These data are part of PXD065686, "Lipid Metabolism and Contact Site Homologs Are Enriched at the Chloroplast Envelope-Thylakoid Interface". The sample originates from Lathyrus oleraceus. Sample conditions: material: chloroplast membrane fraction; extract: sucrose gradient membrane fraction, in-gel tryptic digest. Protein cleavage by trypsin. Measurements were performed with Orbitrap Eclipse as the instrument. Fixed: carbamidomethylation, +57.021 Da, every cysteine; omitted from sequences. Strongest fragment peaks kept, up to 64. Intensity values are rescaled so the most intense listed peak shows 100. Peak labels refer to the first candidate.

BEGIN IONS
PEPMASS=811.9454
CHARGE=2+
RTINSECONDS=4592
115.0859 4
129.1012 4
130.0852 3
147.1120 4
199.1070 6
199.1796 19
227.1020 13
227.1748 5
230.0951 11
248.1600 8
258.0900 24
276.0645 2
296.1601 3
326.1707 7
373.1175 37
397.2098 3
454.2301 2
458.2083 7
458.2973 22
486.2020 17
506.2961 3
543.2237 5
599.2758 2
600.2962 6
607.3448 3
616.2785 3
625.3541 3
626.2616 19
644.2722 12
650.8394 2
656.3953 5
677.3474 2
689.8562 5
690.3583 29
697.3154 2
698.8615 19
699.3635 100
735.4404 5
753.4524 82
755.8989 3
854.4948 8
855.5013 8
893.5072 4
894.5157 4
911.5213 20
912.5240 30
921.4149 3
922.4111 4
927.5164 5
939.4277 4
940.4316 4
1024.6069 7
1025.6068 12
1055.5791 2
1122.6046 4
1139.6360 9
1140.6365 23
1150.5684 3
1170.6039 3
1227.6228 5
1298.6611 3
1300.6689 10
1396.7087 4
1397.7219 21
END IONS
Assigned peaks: [(129.1012, "y_1-H2O"), (130.0852, "y_1-NH3"), (147.1120, "y_1"), (199.1796, "a_2"), (227.1748, "b_2"), (248.1600, "y_2"), (296.1601, "internal TPP"), (373.1175, "internal PCD"), (397.2098, "internal TPPT"), (458.2973, "y_4"), (486.2020, "internal IPCD"), (506.2961, "internal PPTPL"), (543.2237, "internal PCDLG"), (599.2758, "b_5"), (607.3448, "internal PPTPLT"), (644.2722, "internal PCDLGT"), (656.3953, "y_6"), (689.8562, "y_13-H2O++"), (690.3583, "y_13-NH3++"), (698.8615, "y_13++"), (735.4404, "y_7-H2O"), (753.4524, "y_7"), (854.4948, "y_8"), (893.5072, "y_9-H2O"), (894.5157, "y_9-H2O isotope"), (911.5213, "y_9"), (1024.6069, "y_10"), (1122.6046, "y_11-NH3"), (1139.6360, "y_11"), (1396.7087, "y_13")]
Candidate peptides:
#1 LIPCDLGTPPTPLTK - high, 99%
Formula: C73H123N17O22S | Calculated mass: 1621.8749 Da | Precursor mass error: +0.8 ppm | Backbone bonds with an ion: 10 of 14 | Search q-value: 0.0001 | Source protein: Inactive ATP-dependent zinc metalloprotease FTSHI 4 (KIW84_051984, A0A9D4WMH4) | Species: Pisum sativum | Neutral mass: 1621.876 Da